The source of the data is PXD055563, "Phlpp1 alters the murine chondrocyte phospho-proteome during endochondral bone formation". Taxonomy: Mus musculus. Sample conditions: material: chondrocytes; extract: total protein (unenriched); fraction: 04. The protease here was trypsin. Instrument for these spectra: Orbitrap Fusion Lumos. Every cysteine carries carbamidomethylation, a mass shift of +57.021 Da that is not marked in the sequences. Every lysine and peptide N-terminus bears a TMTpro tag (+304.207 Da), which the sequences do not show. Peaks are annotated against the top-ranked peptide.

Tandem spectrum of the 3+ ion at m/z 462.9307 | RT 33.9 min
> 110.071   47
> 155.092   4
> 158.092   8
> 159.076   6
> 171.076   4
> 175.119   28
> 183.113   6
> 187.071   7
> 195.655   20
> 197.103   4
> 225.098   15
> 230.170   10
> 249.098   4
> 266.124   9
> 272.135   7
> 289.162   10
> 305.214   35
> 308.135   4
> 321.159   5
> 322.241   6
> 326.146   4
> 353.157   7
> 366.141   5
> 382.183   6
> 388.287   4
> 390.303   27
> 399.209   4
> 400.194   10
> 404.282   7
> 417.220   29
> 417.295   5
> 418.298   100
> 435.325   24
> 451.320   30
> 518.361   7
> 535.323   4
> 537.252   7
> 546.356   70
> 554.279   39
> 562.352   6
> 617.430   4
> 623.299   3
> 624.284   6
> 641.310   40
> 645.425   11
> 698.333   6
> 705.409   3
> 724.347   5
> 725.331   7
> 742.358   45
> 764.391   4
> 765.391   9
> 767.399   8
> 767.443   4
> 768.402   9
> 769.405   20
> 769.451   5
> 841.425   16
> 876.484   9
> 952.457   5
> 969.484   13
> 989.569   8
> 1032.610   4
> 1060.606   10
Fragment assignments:
175.119 y1 +R
289.162 y2 +N
417.220 y3 +Q
554.279 y4 +H
641.310 y5 +S
321.159 y5++
742.358 y6 +T
841.425 y7 +V
969.484 y8 +Q
418.298 b1 +I
546.356 b2 +Q
645.425 b3 +V
158.092 y1-NH3
272.135 y2-NH3
399.209 y3-H2O
400.194 y3-NH3
537.252 y4-NH3
623.299 y5-H2O
624.284 y5-NH3
724.347 y6-H2O
725.331 y6-NH3
952.457 y8-NH3
390.303 a1
518.361 a2
617.430 a3
197.103 internal SH-CO
225.098 internal SH
266.124 internal HQ
308.135 internal TSH-H2O
326.146 internal TSH
353.157 internal SHQ
110.071 immonium H
305.214 whole tag
Suggested sequence: IQVTSHQNR
Assignment confidence: 99%
Modified residues: only the fixed ones
Formula: C52[13C]7H100N18[15N]2O18
Theoretical neutral mass: 1385.7700 Da
Bond coverage: 8 of 8
Source protein: Ubiquitin-like modifier-activating enzyme 1 (Uba1, Q02053)
Residues: 543-551
Precursor neutral mass: 1385.770 Da
Specificity: one end was not made by the enzyme
Order not fixed by the main ion series: none